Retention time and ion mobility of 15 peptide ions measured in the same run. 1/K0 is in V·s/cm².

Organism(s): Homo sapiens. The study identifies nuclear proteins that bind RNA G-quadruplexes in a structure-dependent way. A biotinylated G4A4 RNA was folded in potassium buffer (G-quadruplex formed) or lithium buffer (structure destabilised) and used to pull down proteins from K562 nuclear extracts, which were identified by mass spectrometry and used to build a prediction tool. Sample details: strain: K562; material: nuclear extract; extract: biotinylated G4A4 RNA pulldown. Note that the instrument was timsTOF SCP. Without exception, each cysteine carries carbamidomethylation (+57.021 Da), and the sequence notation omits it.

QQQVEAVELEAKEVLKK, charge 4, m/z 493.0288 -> 1/K0 0.737, RT 26.9 min
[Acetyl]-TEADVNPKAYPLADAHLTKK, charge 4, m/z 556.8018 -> 1/K0 0.878, RT 21.1 min
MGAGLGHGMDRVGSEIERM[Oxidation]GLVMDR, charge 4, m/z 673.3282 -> 1/K0 0.912, RT 26.5 min
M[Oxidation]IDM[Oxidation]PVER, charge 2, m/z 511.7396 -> 1/K0 0.832, RT 11.9 min
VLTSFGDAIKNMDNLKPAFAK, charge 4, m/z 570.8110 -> 1/K0 0.889, RT 34.0 min
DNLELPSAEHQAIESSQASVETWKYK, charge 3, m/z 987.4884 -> 1/K0 1.182, RT 29.3 min
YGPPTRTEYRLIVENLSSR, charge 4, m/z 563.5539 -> 1/K0 0.828, RT 28.4 min
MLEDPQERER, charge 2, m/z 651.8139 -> 1/K0 0.924, RT 11.6 min
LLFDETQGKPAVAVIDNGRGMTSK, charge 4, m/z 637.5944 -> 1/K0 0.940, RT 26.1 min
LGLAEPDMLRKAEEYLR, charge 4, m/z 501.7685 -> 1/K0 0.826, RT 35.7 min
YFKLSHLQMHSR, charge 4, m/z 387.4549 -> 1/K0 0.730, RT 16.7 min
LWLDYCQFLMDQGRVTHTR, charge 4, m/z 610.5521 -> 1/K0 0.854, RT 35.2 min
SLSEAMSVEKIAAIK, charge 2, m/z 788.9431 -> 1/K0 1.096, RT 27.0 min
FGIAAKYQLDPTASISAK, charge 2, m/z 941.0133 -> 1/K0 1.173, RT 26.8 min
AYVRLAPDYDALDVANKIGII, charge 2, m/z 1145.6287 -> 1/K0 1.277, RT 40.5 min